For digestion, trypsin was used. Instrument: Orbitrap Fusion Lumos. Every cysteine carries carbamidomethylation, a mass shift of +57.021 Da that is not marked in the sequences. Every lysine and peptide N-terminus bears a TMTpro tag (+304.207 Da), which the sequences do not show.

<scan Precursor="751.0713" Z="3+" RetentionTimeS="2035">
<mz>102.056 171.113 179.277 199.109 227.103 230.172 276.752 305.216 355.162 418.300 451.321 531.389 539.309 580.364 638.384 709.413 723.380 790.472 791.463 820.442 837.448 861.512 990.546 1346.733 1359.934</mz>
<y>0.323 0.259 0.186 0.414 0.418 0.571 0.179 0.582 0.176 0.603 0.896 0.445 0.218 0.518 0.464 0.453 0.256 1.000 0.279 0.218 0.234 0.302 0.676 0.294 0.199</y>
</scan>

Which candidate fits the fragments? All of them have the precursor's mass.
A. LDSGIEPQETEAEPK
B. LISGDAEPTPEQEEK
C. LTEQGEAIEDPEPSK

LISGDAEPTPEQEEK, labeled B. b and y ions matched in the spectrum: 3 for A, 9 for B and 3 for C.

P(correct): 99%
Explained peaks: {"102.056": "E immonium", "171.113": "internal-PT-CO", "199.109": "internal-PT", "227.103": "internal-EP", "305.216": "tag ion", "355.162": "internal-PEQ", "418.300": "b1", "451.321": "y1", "531.389": "b2", "580.364": "y2", "709.413": "y3", "790.472": "b5", "820.442": "y4-NH3", "837.448": "y4", "861.512": "b6", "990.546": "b7"}